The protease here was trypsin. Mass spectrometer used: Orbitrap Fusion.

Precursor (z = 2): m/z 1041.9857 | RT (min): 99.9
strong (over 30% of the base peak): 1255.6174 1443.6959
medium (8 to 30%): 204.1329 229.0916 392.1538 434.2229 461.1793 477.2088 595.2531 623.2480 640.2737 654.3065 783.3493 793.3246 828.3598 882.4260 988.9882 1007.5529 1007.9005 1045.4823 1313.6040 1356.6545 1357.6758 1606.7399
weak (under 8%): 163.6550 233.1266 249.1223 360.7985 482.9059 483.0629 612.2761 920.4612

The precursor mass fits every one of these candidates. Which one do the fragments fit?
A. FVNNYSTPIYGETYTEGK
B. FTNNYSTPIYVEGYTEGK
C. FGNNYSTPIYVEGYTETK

Best fit: B
Per candidate, the matched b and y ions number 2 for A, 14 for B and 0 for C.

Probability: 99%
Annotation: 204.1329 y2, 229.0916 internal NN, 249.1223 b2, 392.1538 internal NNY, 434.2229 y4, 477.2088 b4, 612.2761 a5, 623.2480 b5-NH3, 640.2737 b5, 654.3065 y6, 783.3493 y7, 828.3598 b7, 882.4260 y8, 1045.4823 y9, 1255.6174 y11, 1356.6545 y12, 1443.6959 y13, 1606.7399 y14